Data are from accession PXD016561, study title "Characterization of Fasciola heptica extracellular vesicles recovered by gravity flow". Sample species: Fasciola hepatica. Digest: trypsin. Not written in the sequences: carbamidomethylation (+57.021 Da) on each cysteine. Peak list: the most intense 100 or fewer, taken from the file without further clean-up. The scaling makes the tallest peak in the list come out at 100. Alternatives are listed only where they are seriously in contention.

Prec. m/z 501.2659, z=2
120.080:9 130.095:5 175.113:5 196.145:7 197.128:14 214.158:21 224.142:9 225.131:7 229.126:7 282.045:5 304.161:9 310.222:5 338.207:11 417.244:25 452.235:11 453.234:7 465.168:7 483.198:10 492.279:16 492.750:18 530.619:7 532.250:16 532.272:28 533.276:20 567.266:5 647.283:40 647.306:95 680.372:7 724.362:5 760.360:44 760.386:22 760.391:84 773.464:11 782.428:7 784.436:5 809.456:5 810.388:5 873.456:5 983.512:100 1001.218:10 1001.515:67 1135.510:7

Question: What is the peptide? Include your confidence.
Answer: QLLDDLER [very strong, 99%]

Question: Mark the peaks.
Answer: 304.161 y2 | 417.244 y3 | 532.272 y4 | 647.306 y5 | 760.386 y6 | 873.456 y7 | 224.142 b2-H2O | 338.207 b3-NH3 | 567.266 b5-H2O | 680.372 b6-H2O | 810.388 b7-NH3 | 214.158 a2 | 492.750 prec-NH3 2+ | 533.276 y4 isotope

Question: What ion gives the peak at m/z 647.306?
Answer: That peak, m/z 647.306, is y5: the last 5 residues (DDLER), charge 1+.

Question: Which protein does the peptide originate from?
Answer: Alpha actinin sarcomeric (D915_005898, A0A4E0R869), residues 680 to 687.